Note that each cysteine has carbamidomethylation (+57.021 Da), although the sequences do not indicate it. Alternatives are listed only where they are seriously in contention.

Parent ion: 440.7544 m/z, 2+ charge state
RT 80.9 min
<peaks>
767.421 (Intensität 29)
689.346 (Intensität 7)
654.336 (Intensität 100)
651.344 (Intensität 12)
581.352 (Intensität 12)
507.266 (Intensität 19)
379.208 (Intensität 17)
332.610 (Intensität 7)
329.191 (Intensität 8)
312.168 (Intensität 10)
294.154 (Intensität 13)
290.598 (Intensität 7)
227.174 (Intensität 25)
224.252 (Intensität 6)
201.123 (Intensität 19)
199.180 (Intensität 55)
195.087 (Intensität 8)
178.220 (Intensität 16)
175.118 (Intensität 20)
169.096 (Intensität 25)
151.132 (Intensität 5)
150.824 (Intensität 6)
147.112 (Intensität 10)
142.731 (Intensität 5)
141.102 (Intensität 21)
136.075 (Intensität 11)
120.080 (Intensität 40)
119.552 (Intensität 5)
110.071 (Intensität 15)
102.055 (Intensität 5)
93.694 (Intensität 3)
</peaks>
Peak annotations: y1 +R (175.12), y3 +GF (379.21), y4 +Q (507.27), y5 +F (654.34), y6 +L (767.42), b2 +LL (227.17), a2 (199.18), Imm-F (120.08)
Candidate sequences:
* LLFQGFR: 99%
Formula: C43H65N11O9
Calculated monoisotopic mass: 879.4967 Da
Mass error: -2.8 ppm
Share of listed intensity explained: 56%
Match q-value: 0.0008
Protein match: Serine/threonine-protein kinase B-raf (BRAF, P15056)
Organism: Homo sapiens
Stretches of unproven order: G5-F6

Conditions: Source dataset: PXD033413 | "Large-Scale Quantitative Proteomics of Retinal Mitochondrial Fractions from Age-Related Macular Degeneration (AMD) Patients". This one is from Homo sapiens. Conditions of this sample: material: retinal pigment epithelium, organelle-enriched fraction; clinical group: no AMD (Minnesota Grading System stage 1). Proteins were digested with trypsin. What were the spectra measured on? Orbitrap Fusion Lumos.